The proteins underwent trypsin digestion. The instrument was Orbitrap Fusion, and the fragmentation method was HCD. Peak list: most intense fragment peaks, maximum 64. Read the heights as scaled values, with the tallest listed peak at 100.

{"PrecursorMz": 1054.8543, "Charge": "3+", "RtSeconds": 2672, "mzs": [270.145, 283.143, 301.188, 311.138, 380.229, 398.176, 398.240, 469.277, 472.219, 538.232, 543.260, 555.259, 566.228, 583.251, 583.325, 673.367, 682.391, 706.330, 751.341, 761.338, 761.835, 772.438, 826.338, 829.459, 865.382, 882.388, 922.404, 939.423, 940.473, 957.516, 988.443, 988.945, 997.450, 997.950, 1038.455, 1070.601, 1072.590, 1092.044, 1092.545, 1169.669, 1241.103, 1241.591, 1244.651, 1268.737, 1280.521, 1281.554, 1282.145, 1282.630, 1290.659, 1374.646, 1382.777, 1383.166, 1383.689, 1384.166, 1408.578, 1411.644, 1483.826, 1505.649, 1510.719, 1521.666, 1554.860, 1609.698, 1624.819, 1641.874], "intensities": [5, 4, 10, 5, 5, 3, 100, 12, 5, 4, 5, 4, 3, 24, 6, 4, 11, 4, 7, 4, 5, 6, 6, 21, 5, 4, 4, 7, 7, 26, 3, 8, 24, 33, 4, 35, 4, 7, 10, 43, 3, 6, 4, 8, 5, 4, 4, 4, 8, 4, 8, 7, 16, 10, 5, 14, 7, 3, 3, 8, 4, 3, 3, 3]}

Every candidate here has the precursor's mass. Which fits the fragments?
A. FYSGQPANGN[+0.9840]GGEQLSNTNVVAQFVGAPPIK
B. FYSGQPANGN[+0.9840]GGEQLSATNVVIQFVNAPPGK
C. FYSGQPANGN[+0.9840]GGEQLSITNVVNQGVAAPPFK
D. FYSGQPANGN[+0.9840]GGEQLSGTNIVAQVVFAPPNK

Answer: B, FYSGQPANGN[+0.9840]GGEQLSATNVVIQFVNAPPGK.

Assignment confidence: probable
What each peak is: 283.143 is a2, 301.188 is y3, 311.138 is b2, 380.229 is y4-H2O, 398.176 is b3, 398.240 is y4, 469.277 is y5, 555.259 is a5, 566.228 is b5-NH3, 583.251 is b5, 583.325 is y6, 682.391 is y7, 751.341 is b7, 829.459 is y8, 865.382 is b8, 922.404 is b9, 957.516 is y9, 1070.601 is y10, 1169.669 is y11, 1268.737 is y12, 1280.521 is b13, 1282.145 is y26-NH3++, 1290.659 is y26++, 1382.777 is y13, 1408.578 is b14, 1483.826 is y14, 1521.666 is b15, 1554.860 is y15